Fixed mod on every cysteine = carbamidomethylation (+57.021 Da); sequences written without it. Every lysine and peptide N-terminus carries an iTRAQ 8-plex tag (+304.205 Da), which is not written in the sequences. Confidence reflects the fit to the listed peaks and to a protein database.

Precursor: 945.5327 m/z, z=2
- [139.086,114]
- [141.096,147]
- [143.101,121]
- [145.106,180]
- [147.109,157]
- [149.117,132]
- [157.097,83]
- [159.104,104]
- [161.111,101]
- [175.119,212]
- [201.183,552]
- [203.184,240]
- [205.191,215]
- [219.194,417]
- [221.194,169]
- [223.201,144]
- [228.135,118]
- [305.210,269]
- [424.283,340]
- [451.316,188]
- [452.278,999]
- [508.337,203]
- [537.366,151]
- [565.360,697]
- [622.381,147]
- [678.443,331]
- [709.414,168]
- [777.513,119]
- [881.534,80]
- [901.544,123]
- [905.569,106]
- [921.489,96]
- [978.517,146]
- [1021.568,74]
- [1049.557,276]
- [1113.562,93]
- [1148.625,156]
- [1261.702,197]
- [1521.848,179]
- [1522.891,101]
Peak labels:
y1 +K: 451.316
y2 +G: 508.337
y4 +LG: 678.443
y5 +V: 777.513
y7 +GA: 905.569
b1 +F: 452.278
b2 +L: 565.360
b3 +G: 622.381
b4 +S: 709.414
b8: 1113.562
y11-CH4SO: 1261.702
b6-CH4SO: 921.489
b7-CH4SO: 978.517
b8-CH4SO: 1049.557
b9-CH4SO: 1148.625
a1: 424.283
a2: 537.366
int(GAV): 228.135
cleaved tag: 305.210
Peptide candidates: {"FLGSM(+15.99)EGAVLGGK": 0.99}
PTMs: oxidation on M5 | Chemical formula: C70[13C]14H140N20[15N]2O24S | Theoretical neutral mass: 1889.0542 Da | Precursor error: -1.8 ppm | Bond coverage: 9 of 12 | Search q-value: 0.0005 | Protein match: Amine oxidase (PTTT1_LOCUS12272, A0A8J9X259) | Protein positions: 537-549 | Order not shown by the fragments: M5-E6, G7-A8, L10-G11

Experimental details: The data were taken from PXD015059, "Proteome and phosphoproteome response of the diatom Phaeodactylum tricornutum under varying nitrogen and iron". The sample is from Phaeodactylum tricornutum. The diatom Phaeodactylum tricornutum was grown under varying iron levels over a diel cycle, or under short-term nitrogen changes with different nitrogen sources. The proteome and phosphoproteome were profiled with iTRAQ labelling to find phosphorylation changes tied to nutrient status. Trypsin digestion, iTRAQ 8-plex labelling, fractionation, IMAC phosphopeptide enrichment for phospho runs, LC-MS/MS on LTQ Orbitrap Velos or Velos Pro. Proteins were proteolysed with trypsin. Recorded on LTQ Orbitrap Velos.